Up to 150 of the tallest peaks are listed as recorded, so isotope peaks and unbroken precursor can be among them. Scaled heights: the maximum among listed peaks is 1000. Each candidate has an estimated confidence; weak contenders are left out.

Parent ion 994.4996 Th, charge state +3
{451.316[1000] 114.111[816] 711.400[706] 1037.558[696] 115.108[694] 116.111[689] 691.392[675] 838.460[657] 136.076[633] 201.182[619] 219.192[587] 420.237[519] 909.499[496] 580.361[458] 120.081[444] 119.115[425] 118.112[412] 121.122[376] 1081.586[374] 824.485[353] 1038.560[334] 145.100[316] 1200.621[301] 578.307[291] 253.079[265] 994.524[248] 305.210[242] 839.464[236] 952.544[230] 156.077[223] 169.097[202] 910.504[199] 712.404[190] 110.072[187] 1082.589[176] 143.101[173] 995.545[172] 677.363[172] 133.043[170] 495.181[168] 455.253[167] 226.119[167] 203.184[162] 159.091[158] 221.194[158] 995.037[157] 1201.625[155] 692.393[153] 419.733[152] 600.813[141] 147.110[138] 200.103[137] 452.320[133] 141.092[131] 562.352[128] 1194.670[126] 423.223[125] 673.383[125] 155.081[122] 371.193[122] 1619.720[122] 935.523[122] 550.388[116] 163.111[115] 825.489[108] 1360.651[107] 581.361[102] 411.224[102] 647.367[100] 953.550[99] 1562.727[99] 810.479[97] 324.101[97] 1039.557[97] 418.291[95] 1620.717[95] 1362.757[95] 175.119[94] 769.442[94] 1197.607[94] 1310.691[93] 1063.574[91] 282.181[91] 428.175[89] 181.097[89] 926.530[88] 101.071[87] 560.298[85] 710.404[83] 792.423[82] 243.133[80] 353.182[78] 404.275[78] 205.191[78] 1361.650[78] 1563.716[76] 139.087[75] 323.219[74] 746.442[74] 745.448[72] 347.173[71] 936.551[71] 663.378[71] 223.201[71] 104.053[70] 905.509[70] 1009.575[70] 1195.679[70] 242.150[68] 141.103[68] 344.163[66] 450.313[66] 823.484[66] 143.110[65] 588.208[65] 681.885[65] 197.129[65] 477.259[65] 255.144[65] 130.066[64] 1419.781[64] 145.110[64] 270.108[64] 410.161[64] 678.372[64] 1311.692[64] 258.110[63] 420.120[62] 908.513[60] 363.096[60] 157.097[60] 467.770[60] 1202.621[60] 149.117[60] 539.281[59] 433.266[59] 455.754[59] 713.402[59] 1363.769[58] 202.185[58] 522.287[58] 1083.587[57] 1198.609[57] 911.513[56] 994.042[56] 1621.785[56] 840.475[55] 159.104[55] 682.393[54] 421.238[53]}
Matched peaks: y1 +K(+304.21) at 451.316, y2 +E at 580.361, y3 +M at 711.400, y4 +L at 824.485, y5 +Q at 952.544, y6 +E at 1081.586, y7 +L at 1194.670, y9 +PA at 1362.757, y9^2 at 681.885, y10 +G at 1419.781, b1 +(+304.21)-D at 420.237, b2 +G at 477.259, b3 +T at 578.307, b4 +L at 691.392, b5 +F at 838.460, b6 +A at 909.499, b7 +Q at 1037.558, b8 +Y at 1200.621, b9 +C(+57.02) at 1360.651, b12 +SDG at 1619.720, y2-H2O at 562.352, y5-NH3 at 935.523, y5-H2O^2 at 467.770, y6-H2O at 1063.574, b3-H2O at 560.298, b4-H2O at 673.383, PA-CO internal at 141.103, GP internal at 155.081, PA internal at 169.097, AQ internal at 200.103, GPA internal at 226.119, QL internal at 242.150, LE internal at 243.133, EQ internal at 258.110, DGP internal at 270.108, PAL internal at 282.181, YC(+57.02) internal at 324.101, FAQ internal at 347.173, LEQ-H2O internal at 353.182, C(+57.02)SD internal at 363.096, LEQ internal at 371.193, PALE internal at 411.224, C(+57.02)SDG internal at 420.120, PALEQ internal at 539.281, Q immonium at 101.071, M immonium at 104.053, C(cam) immonium at 133.043, Y immonium at 136.076, cleaved tag at 305.210, tag reporter at 114.111, tag reporter at 115.108, tag reporter at 116.111, tag reporter at 118.112, tag reporter at 119.115, tag reporter at 121.122, b1 iso1 at 421.238, y1 iso1 at 452.320, y2 iso1 at 581.361, b4 iso1 at 692.393, y3 iso1 at 712.404, y3 iso2 at 713.402, y4 iso1 at 825.489, b5 iso1 at 839.464, b6 iso1 at 910.504, b6 iso2 at 911.513, y5 iso1 at 953.550, b7 iso1 at 1038.560, b7 iso2 at 1039.557, y6 iso1 at 1082.589, y6 iso2 at 1083.587, y7 iso1 at 1195.679, b8 iso1 at 1201.625, b8 iso2 at 1202.621, b9 iso1 at 1361.650, y9 iso1 at 1363.769, b12 iso1 at 1620.717
What it could be: {"(+304.21)-DGTLFAQYC(+57.02)SDGPALEQLMEK(+304.21)": 0.99}
Modified residues: an iTRAQ 8-plex tag on the N-terminus, carbamidomethylation on C9 and an iTRAQ 8-plex tag on K21; Monoisotopic mass: 2980.4772 Da; Error: -0.1 ppm; Cleavages seen: 18 of 20; Taxon: Penaeus vannamei; Precursor neutral mass: 2980.477 Da; Stretches of unproven order: S10-D11, P13-A14

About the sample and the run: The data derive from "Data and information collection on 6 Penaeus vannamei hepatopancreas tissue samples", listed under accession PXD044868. The origin of the sample is Penaeus vannamei. Recorded for this sample: material: hepatopancreas; treatment: white spot syndrome virus infection; time: 12 h post infection. Enzyme: trypsin. MS instrument: Q Exactive HF.